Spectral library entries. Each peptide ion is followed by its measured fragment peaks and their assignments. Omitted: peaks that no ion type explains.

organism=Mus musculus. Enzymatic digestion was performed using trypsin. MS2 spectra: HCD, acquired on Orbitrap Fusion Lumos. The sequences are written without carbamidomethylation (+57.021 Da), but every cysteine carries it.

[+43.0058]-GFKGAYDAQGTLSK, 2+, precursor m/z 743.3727
120.081, int 11 = imm(F)
129.102, int 82 = y_1-H2O
130.086, int 5 = y_1-NH3
136.076, int 23 = imm(Y)
147.113, int 11 = y_1
216.136, int 3 = y_2-H2O
234.145, int 17 = y_2
315.131, int 3 = int. DAQ
333.194, int 4 = int. FKG
347.230, int 6 = y_3
448.278, int 4 = y_4
504.257, int 10 = b_5
505.299, int 12 = y_5
519.734, int 5 = b_10++
561.250, int 4 = b_11-H2O++
616.335, int 4 = y_6-NH3
619.823, int 35 = y_12++
633.358, int 6 = y_6
667.316, int 4 = b_6
693.354, int 6 = y_13++
704.395, int 20 = y_7
734.371, int 12 = p-H2O++
734.860, int 17 = p-NH3++
782.355, int 7 = b_7
819.427, int 17 = y_8
853.384, int 3 = b_8
982.487, int 32 = y_9
1053.523, int 16 = y_10
1092.533, int 8 = y_11-H2O
1110.544, int 100 = y_11
1238.640, int 9 = y_12
Chance of being right: 0.85

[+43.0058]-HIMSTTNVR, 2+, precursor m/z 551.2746
153.077, int 17 = a_1
158.093, int 4 = y_1-NH3
175.119, int 31 = y_1
181.072, int 42 = b_1
294.156, int 18 = b_2
489.280, int 3 = y_4
590.324, int 9 = y_5
808.399, int 100 = y_7
921.483, int 50 = y_8
Chance of being right: 0.85

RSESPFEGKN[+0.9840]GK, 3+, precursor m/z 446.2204
120.081, int 20 = imm(F)
129.102, int 59 = y_1-H2O
147.113, int 6 = y_1
186.124, int 8 = y_2-H2O
204.134, int 19 = y_2
252.642, int 5 = y_5++
279.134, int 15 = b_5++
301.152, int 6 = y_3-H2O
319.161, int 15 = y_3
373.182, int 17 = b_3
432.219, int 12 = a_4
442.203, int 28 = b_4-H2O
460.215, int 100 = b_4
504.278, int 30 = y_5
558.263, int 7 = b_10-H2O++
567.265, int 15 = b_10++
615.313, int 15 = y_6-H2O
633.322, int 31 = y_6
676.344, int 10 = a_6
704.337, int 22 = b_6
780.393, int 13 = y_7
833.385, int 8 = b_7
Chance of being right: 0.99